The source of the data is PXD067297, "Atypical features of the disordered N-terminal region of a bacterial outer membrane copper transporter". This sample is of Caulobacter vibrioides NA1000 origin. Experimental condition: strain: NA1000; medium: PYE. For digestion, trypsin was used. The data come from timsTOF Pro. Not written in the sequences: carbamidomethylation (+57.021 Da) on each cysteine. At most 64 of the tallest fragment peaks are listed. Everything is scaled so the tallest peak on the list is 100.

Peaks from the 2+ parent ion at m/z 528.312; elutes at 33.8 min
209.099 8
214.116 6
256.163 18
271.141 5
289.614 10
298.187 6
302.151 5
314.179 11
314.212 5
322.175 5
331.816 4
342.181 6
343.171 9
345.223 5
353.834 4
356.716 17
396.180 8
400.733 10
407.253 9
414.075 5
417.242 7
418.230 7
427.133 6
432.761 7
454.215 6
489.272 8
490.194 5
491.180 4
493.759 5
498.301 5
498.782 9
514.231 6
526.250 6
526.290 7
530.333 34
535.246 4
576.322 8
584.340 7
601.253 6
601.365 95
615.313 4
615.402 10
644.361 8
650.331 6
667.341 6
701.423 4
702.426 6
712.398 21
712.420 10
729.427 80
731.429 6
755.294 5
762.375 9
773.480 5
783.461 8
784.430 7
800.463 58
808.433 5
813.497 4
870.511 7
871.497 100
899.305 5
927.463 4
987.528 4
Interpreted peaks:
417.24 → y3
530.33 → y4
601.37 → y5
729.43 → y6
800.46 → y7
400.73 → y7^2+
871.50 → y8
256.16 → b3
526.29 → b6
584.34 → y5-NH3
712.40 → y6-NH3
498.30 → a6
271.14 → AAQ internal
Peptide: ALAAQALELR (near certain, 99%)
Mods: none
Intensity explained: 57%
Protein match: Two-component receiver protein CleD (cleD, A0A0H3CCM2)
Protein positions: 205-214
Organism: Caulobacter vibrioides
Neutral mass: 1054.609 Da